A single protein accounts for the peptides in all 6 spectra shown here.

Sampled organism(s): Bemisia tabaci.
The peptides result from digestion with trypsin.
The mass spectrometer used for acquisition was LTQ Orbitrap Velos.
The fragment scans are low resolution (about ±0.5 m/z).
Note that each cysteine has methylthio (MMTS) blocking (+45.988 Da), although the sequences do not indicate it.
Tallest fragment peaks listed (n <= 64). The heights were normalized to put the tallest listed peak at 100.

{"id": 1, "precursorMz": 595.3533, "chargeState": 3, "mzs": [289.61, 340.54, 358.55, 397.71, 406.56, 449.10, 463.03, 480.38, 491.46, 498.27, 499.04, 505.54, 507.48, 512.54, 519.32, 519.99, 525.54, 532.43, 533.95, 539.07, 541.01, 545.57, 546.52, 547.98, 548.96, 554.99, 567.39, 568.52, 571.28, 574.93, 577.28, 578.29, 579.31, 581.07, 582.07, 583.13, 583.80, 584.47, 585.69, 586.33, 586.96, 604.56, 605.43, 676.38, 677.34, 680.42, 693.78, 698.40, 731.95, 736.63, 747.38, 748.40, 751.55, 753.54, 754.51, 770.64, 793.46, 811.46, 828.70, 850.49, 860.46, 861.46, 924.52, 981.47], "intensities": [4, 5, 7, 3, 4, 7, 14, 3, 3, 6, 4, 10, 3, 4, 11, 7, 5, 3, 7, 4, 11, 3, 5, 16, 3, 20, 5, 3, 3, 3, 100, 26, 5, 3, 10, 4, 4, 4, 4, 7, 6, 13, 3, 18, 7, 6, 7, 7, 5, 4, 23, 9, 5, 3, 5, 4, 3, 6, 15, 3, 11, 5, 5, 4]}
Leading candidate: KGATPDKIIIAVPTFGR, probability 99%
Ions assigned: 577.28 is y5, 676.38 is y6, 747.38 is y7, 860.46 is y8, 828.70 is y16++, 698.40 is b7, 811.46 is b8, 924.52 is b9, 463.03 is b9++, 519.32 is b10++, 554.99 is b11++, 604.56 is b12++, 793.46 is b8-H2O, 578.29 is y5 isotope, 677.34 is y6 isotope, 748.40 is y7 isotope, 861.46 is y8 isotope

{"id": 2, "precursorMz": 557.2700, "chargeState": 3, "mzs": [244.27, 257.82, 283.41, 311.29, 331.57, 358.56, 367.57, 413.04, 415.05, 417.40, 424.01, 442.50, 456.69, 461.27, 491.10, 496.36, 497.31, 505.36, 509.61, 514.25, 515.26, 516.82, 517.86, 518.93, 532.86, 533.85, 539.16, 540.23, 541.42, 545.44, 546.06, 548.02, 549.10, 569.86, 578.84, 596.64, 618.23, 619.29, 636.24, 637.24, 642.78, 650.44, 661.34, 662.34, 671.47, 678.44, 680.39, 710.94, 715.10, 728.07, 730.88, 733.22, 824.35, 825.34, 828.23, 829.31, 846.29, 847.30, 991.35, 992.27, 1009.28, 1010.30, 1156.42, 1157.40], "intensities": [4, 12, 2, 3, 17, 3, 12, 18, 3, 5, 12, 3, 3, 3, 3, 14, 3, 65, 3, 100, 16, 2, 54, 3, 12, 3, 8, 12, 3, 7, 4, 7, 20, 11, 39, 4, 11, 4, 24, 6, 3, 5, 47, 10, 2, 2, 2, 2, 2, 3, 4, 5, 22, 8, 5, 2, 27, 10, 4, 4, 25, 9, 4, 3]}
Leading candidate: QADYSAPLYFPQNR, probability 99%
Ions assigned: 514.25 is y4, 257.82 is y4++, 661.34 is y5, 824.35 is y6, 517.86 is y8++, 678.44 is y11++, 636.24 is b6, 733.22 is b7, 367.57 is b7++, 846.29 is b8, 424.01 is b8++, 1009.28 is b9, 505.36 is b9++, 1156.42 is b10, 578.84 is b10++, 496.36 is b9-H2O++, 569.86 is b10-H2O++, 618.23 is b6-H2O or b11-H2O++, 515.26 is y4 isotope, 637.24 is b6 isotope, 662.34 is y5 isotope, 825.34 is y6 isotope, 847.30 is b8 isotope, 1010.30 is b9 isotope, 1157.40 is b10 isotope

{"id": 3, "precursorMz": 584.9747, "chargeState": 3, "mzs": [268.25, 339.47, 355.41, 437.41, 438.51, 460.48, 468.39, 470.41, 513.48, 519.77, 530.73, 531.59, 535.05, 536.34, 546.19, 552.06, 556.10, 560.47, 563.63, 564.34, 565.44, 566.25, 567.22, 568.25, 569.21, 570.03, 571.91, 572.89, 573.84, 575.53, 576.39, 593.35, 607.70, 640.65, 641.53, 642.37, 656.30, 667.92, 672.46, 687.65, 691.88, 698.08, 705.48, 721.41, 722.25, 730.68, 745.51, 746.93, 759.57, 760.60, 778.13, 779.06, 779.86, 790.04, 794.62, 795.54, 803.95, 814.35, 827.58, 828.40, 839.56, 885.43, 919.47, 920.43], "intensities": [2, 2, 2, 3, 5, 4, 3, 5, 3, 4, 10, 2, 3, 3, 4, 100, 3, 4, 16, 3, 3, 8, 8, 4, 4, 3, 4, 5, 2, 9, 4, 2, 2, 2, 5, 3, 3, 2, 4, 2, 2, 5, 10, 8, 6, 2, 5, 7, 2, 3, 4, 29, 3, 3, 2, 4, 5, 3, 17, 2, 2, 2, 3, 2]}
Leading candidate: VPFQNVEAM[Oxidation]ADKFIK, probability 90%
Ions assigned: 721.41 is y6, 705.48 is y12++, 779.06 is y13++, 827.58 is y14++, 814.35 is b7, 885.43 is b8, 575.53 is y10-H2O++, 552.06 is y14+++ or b10++

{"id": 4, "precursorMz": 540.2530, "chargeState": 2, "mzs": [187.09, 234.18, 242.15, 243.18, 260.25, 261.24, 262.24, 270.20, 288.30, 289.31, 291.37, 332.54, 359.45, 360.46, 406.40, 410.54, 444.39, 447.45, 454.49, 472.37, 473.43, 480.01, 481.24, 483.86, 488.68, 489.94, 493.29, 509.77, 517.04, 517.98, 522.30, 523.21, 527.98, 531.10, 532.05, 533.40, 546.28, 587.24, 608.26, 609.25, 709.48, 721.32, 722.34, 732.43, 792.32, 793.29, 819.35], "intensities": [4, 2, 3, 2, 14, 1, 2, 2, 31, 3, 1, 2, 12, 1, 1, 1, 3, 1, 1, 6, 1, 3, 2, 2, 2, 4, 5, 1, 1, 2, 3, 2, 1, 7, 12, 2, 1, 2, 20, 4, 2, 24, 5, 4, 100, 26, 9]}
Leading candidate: TWAIDSDSGK, probability 99%
Ions assigned: 493.29 is y5, 608.26 is y6, 721.32 is y7, 792.32 is y8, 489.94 is y9++, 288.30 is b2, 359.45 is b3, 472.37 is b4, 187.09 is y2-NH3, 260.25 is a2, 444.39 is a4, 360.46 is b3 isotope, 473.43 is b4 isotope, 609.25 is y6 isotope, 722.34 is y7 isotope, 793.29 is y8 isotope

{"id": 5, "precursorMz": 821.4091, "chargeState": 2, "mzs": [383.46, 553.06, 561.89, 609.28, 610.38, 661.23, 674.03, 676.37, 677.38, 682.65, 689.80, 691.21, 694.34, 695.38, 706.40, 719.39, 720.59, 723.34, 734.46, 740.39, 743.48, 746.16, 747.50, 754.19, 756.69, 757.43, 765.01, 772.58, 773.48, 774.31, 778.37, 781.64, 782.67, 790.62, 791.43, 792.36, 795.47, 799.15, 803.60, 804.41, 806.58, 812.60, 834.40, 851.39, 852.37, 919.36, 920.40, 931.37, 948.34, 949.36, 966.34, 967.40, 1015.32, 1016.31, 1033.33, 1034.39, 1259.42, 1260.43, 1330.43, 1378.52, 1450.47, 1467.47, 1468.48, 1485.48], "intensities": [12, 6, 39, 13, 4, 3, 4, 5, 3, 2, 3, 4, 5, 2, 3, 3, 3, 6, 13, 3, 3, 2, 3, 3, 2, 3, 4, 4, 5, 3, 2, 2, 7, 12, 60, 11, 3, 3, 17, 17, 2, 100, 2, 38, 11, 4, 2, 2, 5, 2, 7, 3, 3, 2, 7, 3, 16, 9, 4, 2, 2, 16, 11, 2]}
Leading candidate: IFSGDRDKNPEAHR, probability 99%
Ions assigned: 383.46 is y3, 609.28 is y5, 723.34 is y6, 851.39 is y7, 966.34 is y8, 561.89 is y9++, 765.01 is y13++, 676.37 is b6, 791.43 is b7, 919.36 is b8, 1033.33 is b9, 1259.42 is b11, 1330.43 is b12, 1467.47 is b13, 734.46 is b13++, 706.40 is y6-NH3, 834.40 is y7-NH3, 948.34 is y8-H2O, 1015.32 is b9-H2O, 812.60 is precursor-H2O++, 610.38 is y5 isotope, 677.38 is b6 isotope, 792.36 is b7 isotope, 852.37 is y7 isotope, 920.40 is b8 isotope, 967.40 is y8 isotope, 1034.39 is b9 isotope, 1260.43 is b11 isotope, 1468.48 is b13 isotope

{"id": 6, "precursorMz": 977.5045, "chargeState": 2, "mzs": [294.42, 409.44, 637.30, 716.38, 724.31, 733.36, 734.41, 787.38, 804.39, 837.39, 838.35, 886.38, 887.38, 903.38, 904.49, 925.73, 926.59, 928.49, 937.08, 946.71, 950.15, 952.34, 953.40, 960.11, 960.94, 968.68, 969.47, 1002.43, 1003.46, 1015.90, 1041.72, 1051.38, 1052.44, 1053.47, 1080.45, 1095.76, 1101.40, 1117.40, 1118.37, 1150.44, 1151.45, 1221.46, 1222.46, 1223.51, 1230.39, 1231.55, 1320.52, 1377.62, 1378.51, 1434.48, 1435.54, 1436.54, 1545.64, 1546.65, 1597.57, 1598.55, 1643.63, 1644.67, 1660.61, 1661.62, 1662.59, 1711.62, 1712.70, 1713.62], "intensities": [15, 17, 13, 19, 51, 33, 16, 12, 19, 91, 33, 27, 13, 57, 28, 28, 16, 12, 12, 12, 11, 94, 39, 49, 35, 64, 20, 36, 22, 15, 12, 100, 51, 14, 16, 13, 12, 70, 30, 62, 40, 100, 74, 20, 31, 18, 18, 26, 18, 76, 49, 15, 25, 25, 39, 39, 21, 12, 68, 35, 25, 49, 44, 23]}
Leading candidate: NKNYGGVAVVDLSLDDFK, probability 99%
Ions assigned: 637.30 is y5, 724.31 is y6, 837.39 is y7, 952.34 is y8, 1051.38 is y9, 1150.44 is y10, 1221.46 is y11, 1320.52 is y12, 1377.62 is y13, 1434.48 is y14, 1597.57 is y15, 1711.62 is y16, 733.36 is b7, 804.39 is b8, 903.38 is b9, 1002.43 is b10, 1117.40 is b11, 1230.39 is b12, 1545.64 is b15, 1660.61 is b16, 787.38 is b8-NH3, 886.38 is b9-NH3, 1643.63 is b16-NH3, 716.38 is b7-NH3 or b14++, 968.68 is precursor-H2O++, 734.41 is b7 isotope, 838.35 is y7 isotope, 887.38 is b9-NH3 isotope, 904.49 is b9 isotope, 953.40 is y8 isotope, 1003.46 is b10 isotope, 1052.44 is y9 isotope, 1118.37 is b11 isotope, 1151.45 is y10 isotope, 1222.46 is y11 isotope, 1231.55 is b12 isotope, 1378.51 is y13 isotope, 1435.54 is y14 isotope, 1546.65 is b15 isotope, 1598.55 is y15 isotope, 1644.67 is b16-NH3 isotope, 1661.62 is b16 isotope, 1712.70 is y16 isotope

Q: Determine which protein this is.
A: Imaginal disc growth factor (BEMITA_LOCUS10150, A0A8K1P8G4).

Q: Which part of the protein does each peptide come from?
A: IFSGDRDKNPEAHR (171-184), QADYSAPLYFPQNR (247-260), VPFQNVEAMADKFIK (261-275), KGATPDKIIIAVPTFGR (276-292), TWAIDSDSGK (293-302), NKNYGGVAVVDLSLDDFK (391-408).

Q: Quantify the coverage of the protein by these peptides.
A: Sequence coverage: 88/427 residues, 21%.